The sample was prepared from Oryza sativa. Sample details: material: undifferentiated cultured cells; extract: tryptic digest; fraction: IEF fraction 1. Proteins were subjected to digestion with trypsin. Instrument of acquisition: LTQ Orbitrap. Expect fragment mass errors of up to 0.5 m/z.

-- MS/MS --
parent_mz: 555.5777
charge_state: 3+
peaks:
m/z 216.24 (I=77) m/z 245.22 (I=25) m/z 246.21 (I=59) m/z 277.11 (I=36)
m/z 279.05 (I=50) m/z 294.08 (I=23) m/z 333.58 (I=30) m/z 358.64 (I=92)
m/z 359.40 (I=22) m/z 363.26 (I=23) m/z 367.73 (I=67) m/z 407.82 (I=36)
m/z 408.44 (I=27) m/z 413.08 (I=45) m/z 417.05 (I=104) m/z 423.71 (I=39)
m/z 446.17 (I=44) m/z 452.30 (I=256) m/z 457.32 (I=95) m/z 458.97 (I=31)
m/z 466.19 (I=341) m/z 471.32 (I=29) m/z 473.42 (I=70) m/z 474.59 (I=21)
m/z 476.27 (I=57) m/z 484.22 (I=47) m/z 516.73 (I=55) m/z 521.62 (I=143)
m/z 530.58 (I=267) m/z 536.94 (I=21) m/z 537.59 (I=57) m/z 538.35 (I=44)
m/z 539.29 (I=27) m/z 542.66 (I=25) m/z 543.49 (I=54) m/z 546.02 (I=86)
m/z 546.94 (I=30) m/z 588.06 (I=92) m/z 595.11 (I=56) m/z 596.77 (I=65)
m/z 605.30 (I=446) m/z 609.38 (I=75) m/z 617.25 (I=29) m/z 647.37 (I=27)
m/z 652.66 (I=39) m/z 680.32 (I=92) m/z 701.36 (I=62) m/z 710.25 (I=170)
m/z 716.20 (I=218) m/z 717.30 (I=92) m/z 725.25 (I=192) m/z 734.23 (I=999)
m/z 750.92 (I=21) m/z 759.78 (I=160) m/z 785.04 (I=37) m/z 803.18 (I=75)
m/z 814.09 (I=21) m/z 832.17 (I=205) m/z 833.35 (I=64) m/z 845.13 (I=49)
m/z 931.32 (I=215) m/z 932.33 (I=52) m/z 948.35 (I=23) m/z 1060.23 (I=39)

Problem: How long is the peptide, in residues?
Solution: 14 residues.

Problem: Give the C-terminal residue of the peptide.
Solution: Lysine, symbol K.

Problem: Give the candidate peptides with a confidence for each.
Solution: SKWADEDVEEDDVK
Estimated probability: 0.99
Alternative assignments: -

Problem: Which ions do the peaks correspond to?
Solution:
- b(2)+, 216.24
- y(2)+, 246.21
- y(7)++ or b(7)++, 417.05
- b(8)-H2O++, 457.32
- b(8)++, 466.19
- y(4)+, 476.27
- b(9)-H2O++, 521.62
- y(10)++, 596.77
- y(5)+, 605.30
- b(12)++, 710.25
- y(6)-H2O+ or y(12)-H2O++, 716.20
- y(12)++, 725.25
- y(6)+, 734.23
- b(13)++, 759.78
- b(7)+, 832.17
- b(8)+, 931.32
- b(8)+ isotope, 932.33
- y(8)+, 948.35

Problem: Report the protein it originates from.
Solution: Eukaryotic translation initiation factor 3 subunit J (Os02g0122300, A3A2L0), residues 23 to 36 (other genes whose proteins hold it: 1).

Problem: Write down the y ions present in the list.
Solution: y2, y4, y5, y6, y8, y10 and y12.

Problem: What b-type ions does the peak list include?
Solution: b2, b7, b8, b12 and b13.

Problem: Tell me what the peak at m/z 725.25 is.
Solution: m/z 725.25 is identified as y(12)++, representing the last 12 residues (WADEDVEEDDVK), charge 2+.